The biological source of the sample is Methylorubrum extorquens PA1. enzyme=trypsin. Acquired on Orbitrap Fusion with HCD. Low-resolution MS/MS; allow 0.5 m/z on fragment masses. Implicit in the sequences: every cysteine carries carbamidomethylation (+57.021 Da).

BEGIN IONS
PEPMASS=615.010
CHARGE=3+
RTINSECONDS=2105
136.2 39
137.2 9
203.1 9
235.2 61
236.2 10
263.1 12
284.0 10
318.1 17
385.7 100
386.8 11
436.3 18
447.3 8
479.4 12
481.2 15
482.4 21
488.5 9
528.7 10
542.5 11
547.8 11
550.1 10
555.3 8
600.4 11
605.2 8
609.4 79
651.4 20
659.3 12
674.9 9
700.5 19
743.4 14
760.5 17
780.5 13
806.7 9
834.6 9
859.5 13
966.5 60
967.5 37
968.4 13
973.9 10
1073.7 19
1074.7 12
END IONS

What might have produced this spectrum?
NVRREDTIVTTGGLVGR
How sure: 0.99

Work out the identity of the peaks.
659.3 is y7; 760.5 is y8; 859.5 is y9; 1073.7 is y11; 385.7 is b6(2+); 436.3 is b7(2+); 542.5 is b9(2+); 700.5 is b13(2+); 743.4 is y8-NH3; 966.5 is b8-H2O; 806.7 is b15(2+) or y15-H2O(2+); 609.4 is precursor-H2O(3+); 967.5 is b8-H2O 13C; 1074.7 is y11 13C